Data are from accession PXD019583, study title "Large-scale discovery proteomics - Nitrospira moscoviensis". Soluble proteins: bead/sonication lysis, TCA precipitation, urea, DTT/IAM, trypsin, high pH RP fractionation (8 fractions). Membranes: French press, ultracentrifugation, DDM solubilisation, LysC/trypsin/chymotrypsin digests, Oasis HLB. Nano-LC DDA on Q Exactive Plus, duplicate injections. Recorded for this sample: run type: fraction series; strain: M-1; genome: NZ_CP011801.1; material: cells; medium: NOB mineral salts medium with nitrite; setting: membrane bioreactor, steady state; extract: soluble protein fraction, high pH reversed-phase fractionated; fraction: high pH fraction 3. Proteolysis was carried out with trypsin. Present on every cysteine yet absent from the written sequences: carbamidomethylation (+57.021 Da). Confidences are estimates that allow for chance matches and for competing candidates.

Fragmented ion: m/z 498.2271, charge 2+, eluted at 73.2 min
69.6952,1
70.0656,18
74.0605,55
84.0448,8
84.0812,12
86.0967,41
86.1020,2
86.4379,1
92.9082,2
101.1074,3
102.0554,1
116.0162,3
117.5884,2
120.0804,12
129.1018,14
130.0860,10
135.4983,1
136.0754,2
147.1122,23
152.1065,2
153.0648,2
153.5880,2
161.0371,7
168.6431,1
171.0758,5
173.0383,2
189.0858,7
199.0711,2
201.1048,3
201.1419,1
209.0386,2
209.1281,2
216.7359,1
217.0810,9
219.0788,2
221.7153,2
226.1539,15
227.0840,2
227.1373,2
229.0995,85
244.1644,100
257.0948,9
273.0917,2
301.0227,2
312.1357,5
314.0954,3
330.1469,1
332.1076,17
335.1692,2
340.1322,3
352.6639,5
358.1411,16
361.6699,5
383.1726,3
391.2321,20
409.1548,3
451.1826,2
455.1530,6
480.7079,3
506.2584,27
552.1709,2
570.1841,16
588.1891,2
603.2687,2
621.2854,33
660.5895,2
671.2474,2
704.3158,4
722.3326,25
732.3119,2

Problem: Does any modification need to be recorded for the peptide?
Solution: No modification to report.

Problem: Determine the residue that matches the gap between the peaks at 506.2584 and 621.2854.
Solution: The residue matching the gap of 115.0270 is aspartate (D), residue mass 115.0269.

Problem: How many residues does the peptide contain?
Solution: Residue count: 8.

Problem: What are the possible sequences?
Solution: CLTDDFPK (confidence 0.99)

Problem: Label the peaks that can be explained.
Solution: 70.07 = immonium P, 74.06 = immonium T, 84.08 = immonium K-NH3, 86.10 = immonium L/I, 101.11 = immonium K, 120.08 = immonium F, 129.10 = y1-H2O, 130.09 = y1-NH3, 147.11 = y1, 189.09 = internal-TD-CO, 199.07 = internal-TD-H2O, 217.08 = internal-TD, 226.15 = y2-H2O, 227.14 = y2-NH3, 244.16 = y2, 314.10 = internal-TDD-H2O, 332.11 = internal-TDD, 352.66 = y6-H2O²⁺, 361.67 = y6²⁺, 391.23 = y3, 506.26 = y4, 603.27 = y5-H2O, 621.29 = y5, 704.32 = y6-H2O, 722.33 = y6

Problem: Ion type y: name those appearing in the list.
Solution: y1, y2, y3, y4, y5 and y6.